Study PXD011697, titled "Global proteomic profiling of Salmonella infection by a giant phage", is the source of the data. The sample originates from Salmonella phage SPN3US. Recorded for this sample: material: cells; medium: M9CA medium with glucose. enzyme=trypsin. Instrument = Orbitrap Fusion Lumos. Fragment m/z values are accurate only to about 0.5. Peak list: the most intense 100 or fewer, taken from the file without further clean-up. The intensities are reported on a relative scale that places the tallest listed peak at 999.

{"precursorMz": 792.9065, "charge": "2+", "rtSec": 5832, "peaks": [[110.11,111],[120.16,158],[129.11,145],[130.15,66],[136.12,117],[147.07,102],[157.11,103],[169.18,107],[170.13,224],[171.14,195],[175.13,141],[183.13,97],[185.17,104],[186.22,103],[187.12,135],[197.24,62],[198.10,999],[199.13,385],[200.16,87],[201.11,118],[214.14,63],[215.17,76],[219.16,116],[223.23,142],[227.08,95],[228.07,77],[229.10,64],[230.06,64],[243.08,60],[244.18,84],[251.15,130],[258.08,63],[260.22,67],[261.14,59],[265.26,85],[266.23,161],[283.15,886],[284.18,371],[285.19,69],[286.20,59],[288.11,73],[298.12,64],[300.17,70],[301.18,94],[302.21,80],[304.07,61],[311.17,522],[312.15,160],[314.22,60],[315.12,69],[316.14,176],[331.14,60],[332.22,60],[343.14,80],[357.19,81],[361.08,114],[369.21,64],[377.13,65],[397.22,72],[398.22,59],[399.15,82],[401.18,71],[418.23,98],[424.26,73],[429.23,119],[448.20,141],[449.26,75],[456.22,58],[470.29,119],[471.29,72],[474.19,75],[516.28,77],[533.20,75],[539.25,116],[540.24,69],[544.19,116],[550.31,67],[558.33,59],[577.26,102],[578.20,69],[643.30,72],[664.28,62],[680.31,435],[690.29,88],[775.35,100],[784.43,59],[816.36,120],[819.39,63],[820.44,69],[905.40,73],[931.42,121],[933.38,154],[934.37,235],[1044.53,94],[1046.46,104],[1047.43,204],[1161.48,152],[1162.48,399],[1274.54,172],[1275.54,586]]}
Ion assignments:
157.11: y1-18
170.13: a2
175.13: y1
198.10: b2
283.15: a3
288.11: y2-18
311.17: b3
377.13: y3
424.26: b4
448.20: y4
539.25: b5
577.26: y5
690.29: y6
819.39: y7
933.38: y8
1046.46: y9
1161.48: y10
1274.54: y11
First choice: [+26.0157]-NGIIDLNELEAAMR (confidence 90%)
Monoisotopic mass: 1583.7977 Da; Mass error: +0.4 ppm; Explained intensity: 31%; Precursor neutral mass: 1583.798 Da; Order not fixed by the main ion series: N1-G2, A12-M13